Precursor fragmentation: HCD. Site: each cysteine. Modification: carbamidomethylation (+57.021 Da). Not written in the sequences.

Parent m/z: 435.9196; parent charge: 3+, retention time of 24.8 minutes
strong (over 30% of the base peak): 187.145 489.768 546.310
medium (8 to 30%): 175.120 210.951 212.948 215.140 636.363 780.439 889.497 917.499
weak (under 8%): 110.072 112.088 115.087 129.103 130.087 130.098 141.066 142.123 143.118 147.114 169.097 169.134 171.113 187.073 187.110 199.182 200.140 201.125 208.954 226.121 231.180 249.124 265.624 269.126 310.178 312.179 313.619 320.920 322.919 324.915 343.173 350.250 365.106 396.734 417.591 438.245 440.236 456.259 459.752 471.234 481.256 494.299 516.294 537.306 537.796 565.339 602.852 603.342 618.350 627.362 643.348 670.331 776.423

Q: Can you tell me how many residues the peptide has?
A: It has 11 residues.

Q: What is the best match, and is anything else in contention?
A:
- TLLGERPVQHR (confident)

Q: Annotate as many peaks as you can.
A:
m/z 187.145: a2
m/z 546.310: y9^2
m/z 489.768: y8^2
m/z 175.120: y1
m/z 636.363: y5
m/z 215.140: b2
m/z 537.796: y9-17^2
m/z 110.072: immonium H
m/z 143.118: internal-LG-28
m/z 396.734: y6^2
m/z 602.852: y10^2
m/z 343.173: internal-GER
m/z 456.259: internal-LGER
m/z 537.306: y9-18^2
m/z 440.236: y3
m/z 112.088: immonium R-17
m/z 312.179: y2
m/z 481.256: y8-17^2
m/z 187.073: internal-GE
m/z 171.113: internal-LG

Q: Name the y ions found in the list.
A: y1, y2, y3, y5, y6, y8, y9 and y10.

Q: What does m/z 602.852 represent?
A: m/z 602.852 is assigned as y10^2, that is, the last 10 residues (LLGERPVQHR), charge 2+.

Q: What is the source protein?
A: Macrophage-capping protein (CAPG, P40121), residues 86 to 96.

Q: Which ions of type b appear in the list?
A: b2.